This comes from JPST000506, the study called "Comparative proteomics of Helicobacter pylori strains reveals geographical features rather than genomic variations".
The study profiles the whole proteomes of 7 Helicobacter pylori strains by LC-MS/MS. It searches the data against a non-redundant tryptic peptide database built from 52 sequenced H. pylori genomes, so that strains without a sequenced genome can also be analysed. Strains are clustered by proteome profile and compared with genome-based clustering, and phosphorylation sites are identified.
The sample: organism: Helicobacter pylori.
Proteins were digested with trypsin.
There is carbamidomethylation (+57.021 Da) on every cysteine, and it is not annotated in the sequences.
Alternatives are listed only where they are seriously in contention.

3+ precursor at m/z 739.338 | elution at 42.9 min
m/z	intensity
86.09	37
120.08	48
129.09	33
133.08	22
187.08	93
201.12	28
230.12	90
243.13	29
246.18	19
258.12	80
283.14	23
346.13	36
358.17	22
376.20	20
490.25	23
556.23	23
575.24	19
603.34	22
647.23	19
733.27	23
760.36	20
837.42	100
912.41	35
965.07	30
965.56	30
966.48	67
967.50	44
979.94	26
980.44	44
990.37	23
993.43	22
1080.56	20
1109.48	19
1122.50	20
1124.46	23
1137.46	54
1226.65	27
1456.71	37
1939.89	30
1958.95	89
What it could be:
1) AWSDDGKDDFLESFLDEVK (99%)
Modified residues: none
Calculated mass: 2214.9957 Da
Matched intensity: 53%
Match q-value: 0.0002
Source protein: Uncharacterized protein (BIZ48_06890, A0A1Q9JCB1)
Protein positions: 14-32
Precursor neutral mass: 2214.992 Da
Fragment matches: y2 246.18; y4 490.25; y5 603.34; y7 837.42; y8 966.48; y10 1226.65; y12 1456.71; y17 1958.95; y17 2+ 979.94; b2 258.12; b9 990.37; b10 1137.46; b16-H2O 2+ 912.41; a2 230.12; immonium F 120.08; y17 2+ iso1 980.44